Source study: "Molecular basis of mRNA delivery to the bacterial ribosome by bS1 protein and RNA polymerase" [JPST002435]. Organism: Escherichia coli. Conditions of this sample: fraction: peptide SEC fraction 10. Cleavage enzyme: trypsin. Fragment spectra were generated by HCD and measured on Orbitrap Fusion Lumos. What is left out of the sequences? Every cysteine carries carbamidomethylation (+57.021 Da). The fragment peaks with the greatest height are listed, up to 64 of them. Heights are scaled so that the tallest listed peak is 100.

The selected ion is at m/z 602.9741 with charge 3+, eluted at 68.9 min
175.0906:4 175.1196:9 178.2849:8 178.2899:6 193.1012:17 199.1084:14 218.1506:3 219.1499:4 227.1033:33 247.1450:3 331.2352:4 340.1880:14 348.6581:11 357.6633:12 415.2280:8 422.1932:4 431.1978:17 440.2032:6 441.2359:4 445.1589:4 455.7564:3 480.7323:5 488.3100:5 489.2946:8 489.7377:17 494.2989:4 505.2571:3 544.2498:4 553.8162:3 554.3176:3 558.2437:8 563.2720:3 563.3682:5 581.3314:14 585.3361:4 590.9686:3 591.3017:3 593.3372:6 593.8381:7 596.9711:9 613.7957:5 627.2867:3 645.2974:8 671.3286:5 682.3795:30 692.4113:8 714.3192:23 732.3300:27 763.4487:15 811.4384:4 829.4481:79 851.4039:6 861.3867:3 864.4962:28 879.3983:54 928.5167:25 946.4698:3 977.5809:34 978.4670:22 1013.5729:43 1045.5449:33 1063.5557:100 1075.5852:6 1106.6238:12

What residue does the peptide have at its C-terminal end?
Lysine (K).

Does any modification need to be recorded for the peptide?
No, none to report.

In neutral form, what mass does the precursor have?
1805.900 Da, obtained as 3 × (m/z − 1.00728).

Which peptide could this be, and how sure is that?
- RADGSGTSFVFTSYLAK | 0.99

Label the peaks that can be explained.
  829.45 y(7)
  879.40 b(9)
  682.38 y(6)
  732.33 b(8)
  928.52 y(8)
  714.32 b(8)-H2O
  978.47 b(10)
  431.20 b(9)-H2O++
  489.74 b(10)++
  581.33 y(5)
  357.66 b(8)-H2O++
  596.97 prec-H2O+++
  645.30 b(7)
  415.23 y(7)++
  440.20 b(9)++
  1075.59 y(9)
  851.40 a(9)
  613.80 b(12)++
  480.73 b(10)-H2O++
  811.44 y(7)-H2O
  219.15 internal-FV-CO
  331.24 y(3)
  494.30 y(4)
  544.25 b(6)
  247.15 internal-FV
  627.29 b(7)-H2O
  861.39 b(9)-H2O
  563.27 b(11)++
  218.15 y(2)
  455.76 y(8)-H2O++

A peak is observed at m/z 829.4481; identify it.
m/z 829.4481 = y(7); the last 7 residues (FTSYLAK), charge 1+.